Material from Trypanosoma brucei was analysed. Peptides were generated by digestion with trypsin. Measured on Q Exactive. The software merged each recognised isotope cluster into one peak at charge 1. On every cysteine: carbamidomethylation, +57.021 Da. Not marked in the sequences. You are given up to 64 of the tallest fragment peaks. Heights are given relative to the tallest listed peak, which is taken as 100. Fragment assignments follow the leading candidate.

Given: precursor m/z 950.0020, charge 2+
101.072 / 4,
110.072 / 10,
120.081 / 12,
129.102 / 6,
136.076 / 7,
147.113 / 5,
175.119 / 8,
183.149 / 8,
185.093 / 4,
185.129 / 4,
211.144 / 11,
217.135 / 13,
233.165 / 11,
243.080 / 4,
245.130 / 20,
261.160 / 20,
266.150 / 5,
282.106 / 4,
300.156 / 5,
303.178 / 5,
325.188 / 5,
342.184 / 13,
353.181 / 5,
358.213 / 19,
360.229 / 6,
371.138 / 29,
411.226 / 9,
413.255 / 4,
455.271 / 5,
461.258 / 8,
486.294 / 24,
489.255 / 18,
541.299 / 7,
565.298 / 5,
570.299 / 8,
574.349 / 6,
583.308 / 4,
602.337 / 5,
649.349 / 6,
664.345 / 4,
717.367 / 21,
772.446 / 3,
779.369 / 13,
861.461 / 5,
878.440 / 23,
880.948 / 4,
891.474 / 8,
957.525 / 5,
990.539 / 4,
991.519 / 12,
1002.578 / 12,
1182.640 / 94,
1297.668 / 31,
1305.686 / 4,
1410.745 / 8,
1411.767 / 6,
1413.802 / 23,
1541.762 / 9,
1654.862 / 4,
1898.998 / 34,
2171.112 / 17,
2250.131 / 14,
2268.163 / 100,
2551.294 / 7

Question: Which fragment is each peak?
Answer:
| m/z | ion |
|---|---|
| 175.119 | y1 +R |
| 772.446 | y6 |
| 957.525 | y8 +GQ |
| 1182.640 | y10 +PQ |
| 1297.668 | y11 +D |
| 1410.745 | y12 +I |
| 1654.862 | y14 +LM |
| 245.130 | b2 +FP |
| 358.213 | b3 +L |
| 489.255 | b4 +M |
| 602.337 | b5 +I |
| 717.367 | b6 +D |
| 583.308 | y10-17^2 |
| 217.135 | a2 |
| 461.258 | a4 |
| 1898.998 | prec |
| 342.184 | int PLM |
| 455.271 | int PLMI |
| 570.299 | int PLMID |
| 101.072 | imm(Q) |
| 120.081 | imm(F) |

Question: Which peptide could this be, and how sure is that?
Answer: FPLMIDPQGQALNWIR (confidence 99%)

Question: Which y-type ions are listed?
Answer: y1, y6, y8, y10, y11, y12 and y14.

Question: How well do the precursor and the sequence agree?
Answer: Calc. m/z 950.0009, error +1.1 ppm.

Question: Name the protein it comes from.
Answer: Dynein heavy chain, putative (Tb03.27F10.490, Q57WX6), residues 3549 to 3564.

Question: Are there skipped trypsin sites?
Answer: Missed sites: 0.